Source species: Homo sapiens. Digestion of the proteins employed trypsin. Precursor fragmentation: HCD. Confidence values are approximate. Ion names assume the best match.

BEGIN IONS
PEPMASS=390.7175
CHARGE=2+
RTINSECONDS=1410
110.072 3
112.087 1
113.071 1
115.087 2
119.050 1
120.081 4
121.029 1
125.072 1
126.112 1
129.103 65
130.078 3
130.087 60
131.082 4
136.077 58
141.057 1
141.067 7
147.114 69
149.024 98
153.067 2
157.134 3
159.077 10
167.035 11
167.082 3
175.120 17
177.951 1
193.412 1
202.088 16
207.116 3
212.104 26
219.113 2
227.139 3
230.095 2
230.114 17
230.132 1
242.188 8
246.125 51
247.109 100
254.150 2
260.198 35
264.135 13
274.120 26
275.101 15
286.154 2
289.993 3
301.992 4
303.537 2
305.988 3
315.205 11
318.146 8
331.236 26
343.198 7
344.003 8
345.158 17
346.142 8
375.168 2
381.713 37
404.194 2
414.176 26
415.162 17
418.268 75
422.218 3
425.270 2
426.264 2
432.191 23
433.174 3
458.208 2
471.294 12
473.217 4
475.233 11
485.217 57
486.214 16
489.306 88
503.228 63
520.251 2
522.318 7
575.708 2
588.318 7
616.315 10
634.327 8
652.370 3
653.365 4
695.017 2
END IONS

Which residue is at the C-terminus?
Lysine [K].

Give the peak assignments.
147.114 y1
260.198 y2
331.236 y3
418.268 y4
489.306 y5
652.370 y6
634.327 b6
129.103 y1-H2O
130.087 y1-NH3
242.188 y2-H2O
471.294 y5-H2O
274.120 b2-H2O
275.101 b2-NH3
345.158 b3-H2O
346.142 b3-NH3
432.191 b4-H2O
433.174 b4-NH3
503.228 b5-H2O
616.315 b6-H2O
264.135 a2
381.713 p-H2O 2+
131.082 internal AS-CO
141.067 internal AS-H2O
159.077 internal AS
212.104 internal ASA-H2O
230.114 internal ASA
343.198 internal ASAL
136.077 imm(Y)

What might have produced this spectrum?
1) QYASALK (99%)

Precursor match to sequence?
m/z (calc) = 390.7162; error = +3.4 ppm.

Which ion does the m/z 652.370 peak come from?
The ion y6 accounts for m/z 652.370: the last 6 residues (YASALK), charge 1+.